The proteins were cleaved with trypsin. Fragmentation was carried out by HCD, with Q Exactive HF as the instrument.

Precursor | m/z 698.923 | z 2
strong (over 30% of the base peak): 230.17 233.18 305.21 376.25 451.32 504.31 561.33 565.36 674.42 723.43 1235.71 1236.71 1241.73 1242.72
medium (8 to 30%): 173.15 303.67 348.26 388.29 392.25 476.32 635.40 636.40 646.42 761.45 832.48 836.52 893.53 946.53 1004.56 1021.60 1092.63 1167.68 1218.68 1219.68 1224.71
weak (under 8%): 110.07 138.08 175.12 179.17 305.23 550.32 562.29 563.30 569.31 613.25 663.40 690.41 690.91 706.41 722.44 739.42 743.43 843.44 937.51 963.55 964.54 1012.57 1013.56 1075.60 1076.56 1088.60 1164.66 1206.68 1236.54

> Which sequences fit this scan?
[+304.2071]-AQGISANK[+304.2071]
Estimated confidence: near certain, 99%

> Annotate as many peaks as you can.
723.43 [y4], 376.25 [b1], 305.21 [tag ion], 561.33 [b3], 674.42 [b4], 451.32 [y1], 504.31 [b2], 565.36 [y2], 761.45 [b5], 893.53 [y6], 636.40 [y3], 646.42 [a4], 348.26 [a1], 946.53 [b7], 832.48 [b6], 836.52 [y5], 1021.60 [y7], 1004.56 [y7-NH3], 476.32 [a2], 690.91 [prec-NH3^2 isotope], 690.41 [prec-NH3^2], 743.43 [b5-H2O], 706.41 [y4-NH3]